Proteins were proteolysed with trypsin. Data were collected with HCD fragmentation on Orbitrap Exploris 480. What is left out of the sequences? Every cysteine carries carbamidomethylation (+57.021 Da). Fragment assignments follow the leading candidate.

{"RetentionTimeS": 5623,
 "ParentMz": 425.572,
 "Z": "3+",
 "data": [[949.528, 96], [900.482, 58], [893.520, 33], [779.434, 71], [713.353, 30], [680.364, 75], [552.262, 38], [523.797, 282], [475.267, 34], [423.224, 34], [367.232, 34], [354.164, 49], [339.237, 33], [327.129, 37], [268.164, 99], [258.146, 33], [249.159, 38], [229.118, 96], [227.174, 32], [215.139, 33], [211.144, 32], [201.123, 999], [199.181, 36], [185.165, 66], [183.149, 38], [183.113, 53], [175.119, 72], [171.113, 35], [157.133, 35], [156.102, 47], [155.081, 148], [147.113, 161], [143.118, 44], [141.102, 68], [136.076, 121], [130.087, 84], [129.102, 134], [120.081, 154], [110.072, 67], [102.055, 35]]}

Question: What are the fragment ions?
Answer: y1 (147.11) | y3 (423.22) | y4 (552.26) | y5 (680.36) | y6 (779.43) | y8 (949.53) | y8(2+) (475.27) | y9(2+) (523.80) | b2 (229.12) | y1-H2O (129.10) | y1-NH3 (130.09) | y2-H2O (258.15) | a2 (201.12) | GL-CO internal (143.12) | PG internal (155.08) | GL internal (171.11) | IP-CO internal (183.15) | IP internal (211.14) | IPG internal (268.16) | PGLV internal (367.23) | immonium E (102.06) | immonium F (120.08)

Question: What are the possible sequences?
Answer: DIPGLVKEFEK (99%)

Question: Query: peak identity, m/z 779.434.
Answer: At m/z 779.434 the ion is y6, which denotes the last 6 residues (VKEFEK), charge 1+.

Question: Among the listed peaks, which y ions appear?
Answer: y1, y3, y4, y5, y6, y8 and y9.

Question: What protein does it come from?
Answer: Long-chain-fatty-acid--CoA ligase (fadD, Q1MM05, Rhizobium johnstonii), residues 301 to 311; the same sequence is also encoded elsewhere (other genes: 14).